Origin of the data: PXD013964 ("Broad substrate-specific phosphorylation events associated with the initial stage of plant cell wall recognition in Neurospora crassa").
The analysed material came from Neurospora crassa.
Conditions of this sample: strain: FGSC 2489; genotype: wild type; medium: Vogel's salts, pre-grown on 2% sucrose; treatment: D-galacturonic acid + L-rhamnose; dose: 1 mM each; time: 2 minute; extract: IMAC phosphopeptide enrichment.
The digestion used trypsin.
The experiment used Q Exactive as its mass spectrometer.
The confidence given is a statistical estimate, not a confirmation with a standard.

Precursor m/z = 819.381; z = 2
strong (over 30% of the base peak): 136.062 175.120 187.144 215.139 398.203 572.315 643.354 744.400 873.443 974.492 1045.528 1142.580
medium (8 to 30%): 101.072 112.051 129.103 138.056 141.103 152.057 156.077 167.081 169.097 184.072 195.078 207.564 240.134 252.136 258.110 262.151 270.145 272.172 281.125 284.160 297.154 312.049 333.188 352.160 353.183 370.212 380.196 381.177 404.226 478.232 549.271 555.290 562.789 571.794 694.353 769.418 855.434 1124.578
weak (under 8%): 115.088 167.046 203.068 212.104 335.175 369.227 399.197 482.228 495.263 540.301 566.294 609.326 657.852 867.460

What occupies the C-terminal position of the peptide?
Arginine, R.

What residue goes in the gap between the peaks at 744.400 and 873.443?
The distance between the peaks is 129.043, which fits the residue mass of glutamate (E), 129.043.

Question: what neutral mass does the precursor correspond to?
Multiplying (m/z − 1.00728) by 2 gives a neutral mass of 1636.747 Da.

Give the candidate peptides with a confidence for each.
TLS[Phospho]NPATETAPAAASR
Match confidence: confident

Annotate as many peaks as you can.
- 141.103: internal-PA-CO
- 169.097: internal-PA
- 175.120: y1
- 187.144: a2
- 212.104: internal-NP
- 215.139: b2
- 240.134: internal-APA
- 252.136: internal-PAT-H2O
- 262.151: y2
- 270.145: internal-PAT
- 284.160: b3-H3PO4
- 333.188: y3
- 398.203: b4-H3PO4
- 404.226: y4
- 555.290: y6-NH3
- 562.789: y12-H2O 2+
- 566.294: b6-H3PO4
- 571.794: y12 2+
- 572.315: y6
- 643.354: y7
- 744.400: y8
- 855.434: y9-H2O
- 873.443: y9
- 974.492: y10
- 1045.528: y11
- 1124.578: y12-H2O
- 1142.580: y12

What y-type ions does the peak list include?
y1, y2, y3, y4, y6, y7, y8, y9, y10, y11 and y12.